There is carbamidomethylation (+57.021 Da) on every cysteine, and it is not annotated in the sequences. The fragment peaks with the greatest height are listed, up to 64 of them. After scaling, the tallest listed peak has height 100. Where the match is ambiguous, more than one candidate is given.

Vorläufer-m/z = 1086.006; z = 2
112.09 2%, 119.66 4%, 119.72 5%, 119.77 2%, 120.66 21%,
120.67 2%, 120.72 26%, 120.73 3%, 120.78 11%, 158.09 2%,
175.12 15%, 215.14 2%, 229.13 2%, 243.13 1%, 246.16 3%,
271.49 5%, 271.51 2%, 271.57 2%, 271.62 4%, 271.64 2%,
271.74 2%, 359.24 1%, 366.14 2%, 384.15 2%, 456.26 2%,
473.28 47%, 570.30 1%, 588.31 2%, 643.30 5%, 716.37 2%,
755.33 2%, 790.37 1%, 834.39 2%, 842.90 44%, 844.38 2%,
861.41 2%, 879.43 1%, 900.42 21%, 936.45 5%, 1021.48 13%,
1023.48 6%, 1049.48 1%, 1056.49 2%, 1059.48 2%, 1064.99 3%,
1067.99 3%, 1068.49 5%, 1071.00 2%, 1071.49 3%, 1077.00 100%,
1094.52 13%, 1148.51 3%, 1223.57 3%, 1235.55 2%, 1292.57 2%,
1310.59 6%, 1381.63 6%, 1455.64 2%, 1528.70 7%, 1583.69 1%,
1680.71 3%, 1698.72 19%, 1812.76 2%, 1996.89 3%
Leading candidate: ELEDRFASEASGYQDNIAR
Estimated probability: 99%
Runners-up: none
Elemental formula: C91H139N27O35; Calculated mass: 2169.9927 Da; Intensity explained: 76%; Bonds covered: 18 of 18; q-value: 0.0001; Protein: Desmin (DES, P17661); Residues: 351-369; Neutral mass: 2169.997 Da
Fragment annotation: y1 (175.12); y2 (246.16); y3 (359.24); y4 (473.28); y5 (588.31); y6 (716.37); y7 (879.43); y8 (936.45); y9 (1023.48); y10 (1094.52); y11 (1223.57); y12 (1310.59); y13 (1381.63); y14 (1528.70); y15^2 (842.90); y16^2 (900.42); y18^2 (1021.48); b2 (243.13); b5 (643.30); b6 (790.37); b7 (861.41); b10 (1148.51); b11 (1235.55); b12 (1292.57); b13 (1455.64); b14 (1583.69); b15 (1698.72); b16 (1812.76); b18 (1996.89); y1-NH3 (158.09); y2-NH3 (229.13); y4-NH3 (456.26); y5-H2O (570.30); y15-NH3^2 (834.39); b7-NH3 (844.38); b9-H2O (1059.48); b15-H2O (1680.71); a2 (215.14); p-H2O^2 (1077.00); immonium R-NH3 (112.09)

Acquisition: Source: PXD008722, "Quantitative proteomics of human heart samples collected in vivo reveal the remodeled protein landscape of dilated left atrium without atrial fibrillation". The sample originates from Homo sapiens. Experimental condition: material: right atrium biopsy; clinical group: mitral valve regurgitation; fraction: 10. Proteolysis was carried out with trypsin. Instrument: Q Exactive (fragmentation by HCD).